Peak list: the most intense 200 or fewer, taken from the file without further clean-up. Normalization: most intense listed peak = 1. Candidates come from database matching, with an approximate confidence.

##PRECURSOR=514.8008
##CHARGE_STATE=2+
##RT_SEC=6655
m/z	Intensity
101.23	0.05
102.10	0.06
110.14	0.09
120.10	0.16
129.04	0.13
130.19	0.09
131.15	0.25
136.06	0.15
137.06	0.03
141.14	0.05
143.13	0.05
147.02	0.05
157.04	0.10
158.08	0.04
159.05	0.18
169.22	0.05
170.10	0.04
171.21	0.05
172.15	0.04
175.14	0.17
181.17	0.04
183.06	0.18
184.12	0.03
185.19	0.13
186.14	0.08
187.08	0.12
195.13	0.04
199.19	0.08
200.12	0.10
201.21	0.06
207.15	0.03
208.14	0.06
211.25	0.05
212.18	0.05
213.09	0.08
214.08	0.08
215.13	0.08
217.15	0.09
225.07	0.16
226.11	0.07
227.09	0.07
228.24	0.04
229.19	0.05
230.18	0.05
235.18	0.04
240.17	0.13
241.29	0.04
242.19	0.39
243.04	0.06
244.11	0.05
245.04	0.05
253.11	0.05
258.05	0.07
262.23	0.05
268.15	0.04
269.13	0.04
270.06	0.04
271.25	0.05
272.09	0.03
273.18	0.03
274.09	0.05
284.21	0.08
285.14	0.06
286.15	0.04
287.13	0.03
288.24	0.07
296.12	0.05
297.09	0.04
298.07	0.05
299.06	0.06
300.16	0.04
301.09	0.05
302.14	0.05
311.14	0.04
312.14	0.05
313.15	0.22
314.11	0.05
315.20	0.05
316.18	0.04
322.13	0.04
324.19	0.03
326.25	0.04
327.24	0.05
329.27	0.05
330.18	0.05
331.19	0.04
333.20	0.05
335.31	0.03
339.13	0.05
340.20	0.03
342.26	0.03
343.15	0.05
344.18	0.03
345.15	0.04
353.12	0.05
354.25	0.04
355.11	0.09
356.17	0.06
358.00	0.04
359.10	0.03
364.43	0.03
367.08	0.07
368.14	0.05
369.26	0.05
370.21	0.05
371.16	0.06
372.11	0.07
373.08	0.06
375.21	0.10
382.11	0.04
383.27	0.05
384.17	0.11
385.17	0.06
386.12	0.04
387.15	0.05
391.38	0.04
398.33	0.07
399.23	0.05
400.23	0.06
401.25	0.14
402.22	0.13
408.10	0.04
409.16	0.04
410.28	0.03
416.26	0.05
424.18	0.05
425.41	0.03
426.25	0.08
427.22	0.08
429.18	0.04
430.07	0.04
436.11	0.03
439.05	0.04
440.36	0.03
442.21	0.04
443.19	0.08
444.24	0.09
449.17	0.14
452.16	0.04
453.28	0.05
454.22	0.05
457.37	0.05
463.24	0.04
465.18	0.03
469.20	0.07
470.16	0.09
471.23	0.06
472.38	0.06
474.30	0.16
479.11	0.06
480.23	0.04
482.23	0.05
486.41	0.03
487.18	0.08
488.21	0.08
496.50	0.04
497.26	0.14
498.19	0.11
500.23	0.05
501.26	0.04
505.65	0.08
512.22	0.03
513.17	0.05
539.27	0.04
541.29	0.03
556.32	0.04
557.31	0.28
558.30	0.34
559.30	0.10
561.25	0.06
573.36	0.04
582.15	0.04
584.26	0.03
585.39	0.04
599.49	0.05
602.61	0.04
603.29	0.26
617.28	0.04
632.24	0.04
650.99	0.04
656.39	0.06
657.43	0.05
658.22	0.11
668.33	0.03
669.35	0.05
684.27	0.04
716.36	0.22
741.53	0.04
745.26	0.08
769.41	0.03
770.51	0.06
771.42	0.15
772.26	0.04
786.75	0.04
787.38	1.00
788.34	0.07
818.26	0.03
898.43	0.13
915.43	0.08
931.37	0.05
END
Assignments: {"175.14": "y1", "288.24": "y2", "401.25": "y3", "603.29": "y5", "787.38": "y7", "141.14": "b1", "242.19": "b2", "355.11": "b3", "426.25": "b4", "497.26": "b5", "157.04": "y1-H2O", "225.07": "b2-NH3", "505.65": "precursor-H2O++", "788.34": "y7 isotope"}
Proposed sequence: (+26.02)-NTLAAMLIR
Reliability: 90%
Next best: AGENVGVLLR selected as M+1 (5%)
Monoisotopic mass: 1027.5848 Da
Precursor mass error: +2.1 ppm
Backbone bonds with an ion: 8 of 8
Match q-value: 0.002
Organism: Escherichia coli
Observed mass: 1027.587 Da
Order not shown by the fragments: none

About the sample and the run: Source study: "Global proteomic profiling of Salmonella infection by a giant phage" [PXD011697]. The origin of the sample is Salmonella phage SPN3US. The sample: material: cells; medium: M9CA medium with glucose. The sample was digested using trypsin. Spectra from Orbitrap Fusion Lumos. MS2 resolution: low (0.5 m/z tolerance).